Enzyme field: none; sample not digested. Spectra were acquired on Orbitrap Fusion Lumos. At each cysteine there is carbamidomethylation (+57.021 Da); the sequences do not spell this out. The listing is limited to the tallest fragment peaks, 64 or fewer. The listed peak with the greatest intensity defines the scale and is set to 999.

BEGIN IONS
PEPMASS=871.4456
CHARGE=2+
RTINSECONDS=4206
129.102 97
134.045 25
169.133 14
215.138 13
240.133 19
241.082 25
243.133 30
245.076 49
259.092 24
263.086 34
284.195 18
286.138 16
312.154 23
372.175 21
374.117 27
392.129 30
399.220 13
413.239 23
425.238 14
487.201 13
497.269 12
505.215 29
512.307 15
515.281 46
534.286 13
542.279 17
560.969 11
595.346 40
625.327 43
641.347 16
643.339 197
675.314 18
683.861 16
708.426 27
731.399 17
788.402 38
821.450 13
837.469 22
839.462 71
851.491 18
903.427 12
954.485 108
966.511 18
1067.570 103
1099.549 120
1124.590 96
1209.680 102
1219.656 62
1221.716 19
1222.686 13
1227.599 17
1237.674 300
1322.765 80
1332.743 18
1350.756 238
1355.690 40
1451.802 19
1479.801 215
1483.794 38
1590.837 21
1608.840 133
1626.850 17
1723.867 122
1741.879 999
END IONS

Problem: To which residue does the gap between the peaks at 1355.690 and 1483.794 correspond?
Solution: The distance between the peaks is 128.104, which fits the residue mass of lysine (K), 128.095.

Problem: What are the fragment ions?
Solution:
134.045,y1 +D
263.086,y2 +E
392.129,y3 +E
505.215,y4 +L
675.314,y6 +GL
788.402,y7 +L
903.427,y8 +D
1099.549,y10 +PV
1227.599,y11 +Q
1355.690,y12 +K
1483.794,y13 +K
259.092,b2 +(+42.01)-SE
515.281,b4 +KK
643.339,b5 +Q
839.462,b7 +PV
954.485,b8 +D
1067.570,b9 +L
534.286,b9 2+
1124.590,b10 +G
1237.674,b11 +L
1350.756,b12 +L
1479.801,b13 +E
1608.840,b14 +E
245.076,y2-H2O
374.117,y3-H2O
487.201,y4-H2O
241.082,b2-H2O
497.269,b4-H2O
625.327,b5-H2O
821.450,b7-H2O
1219.656,b11-H2O
1332.743,b12-H2O
731.399,b13-H2O 2+
1590.837,b14-H2O
1209.680,a11
1322.765,a12
1451.802,a13
1741.879,precursor
215.138,int. LE-CO
243.133,int. LE
284.195,int. LGL
286.138,int. DLG
312.154,int. PVD
372.175,int. LEE
399.220,int. DLGL
413.239,int. GLLE
425.238,int. PVDL
595.346,int. PVDLGL

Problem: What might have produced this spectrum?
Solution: (+42.01)-SEKKQPVDLGLLEED - firm, 99%